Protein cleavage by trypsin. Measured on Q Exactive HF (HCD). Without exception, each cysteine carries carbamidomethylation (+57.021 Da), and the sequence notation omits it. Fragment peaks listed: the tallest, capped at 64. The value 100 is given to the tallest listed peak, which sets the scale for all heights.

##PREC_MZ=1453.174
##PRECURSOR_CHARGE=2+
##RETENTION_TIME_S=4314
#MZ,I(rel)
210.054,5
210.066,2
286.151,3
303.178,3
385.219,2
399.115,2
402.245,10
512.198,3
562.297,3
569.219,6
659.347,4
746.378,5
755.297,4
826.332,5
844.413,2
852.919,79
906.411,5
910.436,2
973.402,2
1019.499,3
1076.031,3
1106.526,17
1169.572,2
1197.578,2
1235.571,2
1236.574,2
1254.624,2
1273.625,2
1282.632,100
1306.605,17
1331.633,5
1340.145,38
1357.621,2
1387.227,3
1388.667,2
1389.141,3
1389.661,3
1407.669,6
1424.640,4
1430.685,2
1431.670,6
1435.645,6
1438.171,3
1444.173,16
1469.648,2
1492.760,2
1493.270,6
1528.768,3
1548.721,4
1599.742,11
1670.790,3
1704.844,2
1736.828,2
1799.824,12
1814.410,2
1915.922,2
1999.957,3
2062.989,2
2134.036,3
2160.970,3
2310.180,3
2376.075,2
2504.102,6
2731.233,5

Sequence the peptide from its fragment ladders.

Precursor at m/z 1453.174 and 2+, hence neutral mass 2904.333 Da.

y ions: C-terminus first, starting mass water plus a proton (19.018):
y2 303.178: +284.160 = a gap that could be Q + R
y3 402.245: +99.067 = V
y 659.347: +257.102 = a gap that could be A + W, or C(+57.02) + P, or E + Q
y 746.378: +87.031 = S
y 906.411: +160.033 = C(+57.02)
y 1019.499: +113.088 = L/I
y 1106.526: +87.027 = S
y 1235.571: +129.045 = E
y 1306.605: +71.034 = A
y 1435.645: +129.040 = E
y 1548.721: +113.076 = L/I
Interval from the last y ion to the full peptide (MH+): 1356.62 = an open gap

b ladder (N-terminus first), start = proton (1.007):
b 399.115: +398.108 = an open gap
b 512.198: +113.083 = L/I
b 569.219: +57.021 = G
b 755.297: +186.078 = W
b 826.332: +71.035 = A
b 973.402: +147.070 = F
b 1357.621: +384.219 = an open gap
b 1599.742: +242.121 = a gap that could be E + L/I, or K + N, or N + Q
b 1670.790: +71.048 = A
b 1799.824: +129.034 = E
b 1999.957: +200.133 = a gap that could be L/I + S, or T + V
b 2504.102: +504.145 = an open gap
b 2731.233: +227.131 = a gap that could be A + R, or L/I + N, or Q + V
The last b ion falls 156.10 short of MH+ minus water, which corresponds to R

The complement of y 303.178 lies 128.06 from b 2731.233: Q

These steps get as far as (398.108 Da)LGWAF(384.219 Da)LEAESLCS(257.102 Da)VQR, leaving the gaps open. L is written for L/I.

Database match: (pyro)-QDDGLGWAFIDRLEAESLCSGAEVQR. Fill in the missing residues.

398.108 = (pyro)-QDDG (calculated 398.107)
384.219 = IDR (calculated 384.212)
257.102 = GAE (calculated 257.101)
Total: 2904.335 Da calculated, 2904.333 Da from the precursor.

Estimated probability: 99%
Ion assignments: y_2-NH3 286.151 | y_2 303.178 | y_3-NH3 385.219 | b_4 399.115 | y_3 402.245 | b_5 512.198 | b_6 569.219 | y_6 659.347 | y_7 746.378 | b_7 755.297 | b_8 826.332 | y_15-NH3^2+ 844.413 | y_15^2+ 852.919 | y_8 906.411 | y_16^2+ 910.436 | b_9 973.402 | y_9 1019.499 | y_19^2+ 1076.031 | y_10 1106.526 | y_21^2+ 1197.578 | y_11 1235.571 | y_11 13C 1236.574 | y_23-H2O^2+ 1273.625 | y_23^2+ 1282.632 | y_12 1306.605 | y_24-NH3^2+ 1331.633 | y_24^2+ 1340.145 | b_12 1357.621 | y_25-NH3^2+ 1389.141 | y_13 1435.645 | p-H2O^2+ 1444.173 | y_14 1548.721 | b_14 1599.742 | b_15 1670.790 | y_15 1704.844 | b_16 1799.824 | y_17-NH3 1915.922 | b_18 1999.957 | y_18-NH3 2062.989 | y_19-NH3 2134.036 | b_23 2504.102 | b_25 2731.233